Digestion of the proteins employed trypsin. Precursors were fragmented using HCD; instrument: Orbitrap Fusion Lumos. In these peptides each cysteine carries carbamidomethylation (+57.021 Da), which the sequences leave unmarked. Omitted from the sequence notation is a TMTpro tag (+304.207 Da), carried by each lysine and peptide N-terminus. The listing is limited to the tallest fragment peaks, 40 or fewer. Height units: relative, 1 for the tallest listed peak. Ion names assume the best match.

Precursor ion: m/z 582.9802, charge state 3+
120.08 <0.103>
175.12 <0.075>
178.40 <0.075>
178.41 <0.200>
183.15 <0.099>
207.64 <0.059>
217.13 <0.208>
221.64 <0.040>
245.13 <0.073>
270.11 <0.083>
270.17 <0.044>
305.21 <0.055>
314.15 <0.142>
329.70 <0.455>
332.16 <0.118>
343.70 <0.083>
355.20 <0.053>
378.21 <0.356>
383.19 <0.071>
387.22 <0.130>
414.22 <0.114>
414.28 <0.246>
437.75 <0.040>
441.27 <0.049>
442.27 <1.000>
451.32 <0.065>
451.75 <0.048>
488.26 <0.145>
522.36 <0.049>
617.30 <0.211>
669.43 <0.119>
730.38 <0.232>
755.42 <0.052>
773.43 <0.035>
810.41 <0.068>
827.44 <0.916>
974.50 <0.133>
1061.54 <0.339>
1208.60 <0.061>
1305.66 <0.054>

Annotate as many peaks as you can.
y1 175.12 | y4 488.26 | y5 617.30 | y6 730.38 | y7 827.44 | y7^2 414.22 | y8 974.50 | y9 1061.54 | y10 1208.60 | y11 1305.66 | b1 442.27 | b1^2 221.64 | b2^2 270.17 | b3^2 343.70 | b4 773.43 | b4^2 387.22 | y7-NH3 810.41 | b4-H2O 755.42 | b4-H2O^2 378.21 | b5-H2O^2 451.75 | a1 414.28 | int(PF-CO) 217.13 | int(PF) 245.13 | int(PFS-H2O) 314.15 | int(PFS) 332.16 | imm. F 120.08 | whole tag 305.21

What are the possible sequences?
HPFSFPLENQAR (prob. 99%)

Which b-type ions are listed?
b1, b2, b3 and b4.